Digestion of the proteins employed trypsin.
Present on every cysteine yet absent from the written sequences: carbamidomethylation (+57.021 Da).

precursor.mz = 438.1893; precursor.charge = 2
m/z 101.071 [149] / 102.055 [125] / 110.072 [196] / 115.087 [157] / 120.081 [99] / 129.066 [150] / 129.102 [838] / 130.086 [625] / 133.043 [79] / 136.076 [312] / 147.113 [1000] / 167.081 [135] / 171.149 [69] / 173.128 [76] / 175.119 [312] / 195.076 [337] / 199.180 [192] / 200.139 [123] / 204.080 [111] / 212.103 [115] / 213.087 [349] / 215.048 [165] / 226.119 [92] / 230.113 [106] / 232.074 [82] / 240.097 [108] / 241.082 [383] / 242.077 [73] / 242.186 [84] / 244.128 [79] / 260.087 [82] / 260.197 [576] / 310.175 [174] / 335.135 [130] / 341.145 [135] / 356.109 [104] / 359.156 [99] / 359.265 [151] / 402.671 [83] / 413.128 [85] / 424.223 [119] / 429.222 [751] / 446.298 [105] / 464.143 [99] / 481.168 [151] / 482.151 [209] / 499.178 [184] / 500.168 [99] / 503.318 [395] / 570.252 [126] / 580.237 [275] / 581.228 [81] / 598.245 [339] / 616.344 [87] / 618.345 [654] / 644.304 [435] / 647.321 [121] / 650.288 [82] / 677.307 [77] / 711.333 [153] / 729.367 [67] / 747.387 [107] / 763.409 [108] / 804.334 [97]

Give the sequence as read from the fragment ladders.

For the precursor at m/z 438.1893 in charge state 2+, the neutral mass is 874.364 Da.

y fragments, read from the C-terminus, starting with one water and one proton (19.018):
y1 147.113: +128.095 = K
y2 310.175: +163.062 = Y
y3 424.223: +114.048 = N
y5 644.304: +220.081 = perhaps G + Y (order unknown)
y6 804.334: +160.030 = C(+57.02)
From the last y ion up to MH+: 71.04 = A

Partial sequence: AC(220.081 Da)NYK.

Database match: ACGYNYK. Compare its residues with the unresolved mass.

220.081: GY, 220.085 by calculation
The peptide's calculated mass is 874.364 Da.

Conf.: 98%
Peak labels: {"y1-H2O": 129.102, "y1-NH3": 130.086, "immonium C(cam)": 133.043, "immonium Y": 136.076, "y1": 147.113, "a2": 204.080, "b2": 232.074, "y2": 310.175, "int. GYN": 335.135, "y6²⁺": 402.671, "y3": 424.223, "y4-NH3": 570.252, "y5": 644.304, "y6": 804.334}